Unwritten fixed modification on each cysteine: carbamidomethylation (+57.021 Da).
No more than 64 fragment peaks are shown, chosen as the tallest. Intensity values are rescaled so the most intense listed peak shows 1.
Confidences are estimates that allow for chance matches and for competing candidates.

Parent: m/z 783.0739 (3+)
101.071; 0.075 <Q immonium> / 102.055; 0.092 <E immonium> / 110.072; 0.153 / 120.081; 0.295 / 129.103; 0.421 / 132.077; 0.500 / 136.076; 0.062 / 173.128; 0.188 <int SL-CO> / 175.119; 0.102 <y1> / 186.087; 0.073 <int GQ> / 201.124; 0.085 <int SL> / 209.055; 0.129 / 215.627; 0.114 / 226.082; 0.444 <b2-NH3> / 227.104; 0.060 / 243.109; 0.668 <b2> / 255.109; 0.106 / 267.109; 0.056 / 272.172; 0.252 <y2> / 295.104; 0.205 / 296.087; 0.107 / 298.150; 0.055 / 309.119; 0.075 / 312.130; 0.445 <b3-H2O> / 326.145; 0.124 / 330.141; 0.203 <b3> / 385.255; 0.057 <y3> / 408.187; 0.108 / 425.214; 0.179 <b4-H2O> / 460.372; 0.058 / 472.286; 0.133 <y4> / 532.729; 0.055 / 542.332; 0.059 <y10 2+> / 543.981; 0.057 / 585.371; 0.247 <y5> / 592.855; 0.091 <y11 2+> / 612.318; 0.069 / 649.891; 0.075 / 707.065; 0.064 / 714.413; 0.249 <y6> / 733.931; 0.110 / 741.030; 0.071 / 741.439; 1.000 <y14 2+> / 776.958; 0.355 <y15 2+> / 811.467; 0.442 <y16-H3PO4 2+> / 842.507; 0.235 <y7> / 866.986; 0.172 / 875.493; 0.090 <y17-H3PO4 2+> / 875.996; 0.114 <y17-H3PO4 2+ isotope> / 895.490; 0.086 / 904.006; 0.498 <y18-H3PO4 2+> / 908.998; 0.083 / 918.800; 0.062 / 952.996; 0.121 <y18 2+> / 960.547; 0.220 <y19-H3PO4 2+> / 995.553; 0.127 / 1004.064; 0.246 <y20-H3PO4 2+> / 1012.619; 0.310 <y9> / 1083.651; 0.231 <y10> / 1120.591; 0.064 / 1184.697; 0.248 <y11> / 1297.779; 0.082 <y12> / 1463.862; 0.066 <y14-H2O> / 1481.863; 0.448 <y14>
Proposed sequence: NQSLGQS[Phospho]APSLTAGLKELSLPR
Estimated confidence: confident
Alternatives: none
PTMs: phosphorylation on S7; Elemental formula: C97H168N29O36P; Precursor mass error: +2.3 ppm; Intensity explained: 69%; From protein: Microtubule-associated serine/threonine-protein kinase 2 (MAST2, Q6P0Q8); Organism: Homo sapiens; Stretches of unproven order: N1-Q2, G5-S7, P9-S10, G14-L15

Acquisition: The biological material was derived from Homo sapiens. Recorded for this sample: material: cultured cells (cell line). For these measurements the instrument was Q Exactive HF.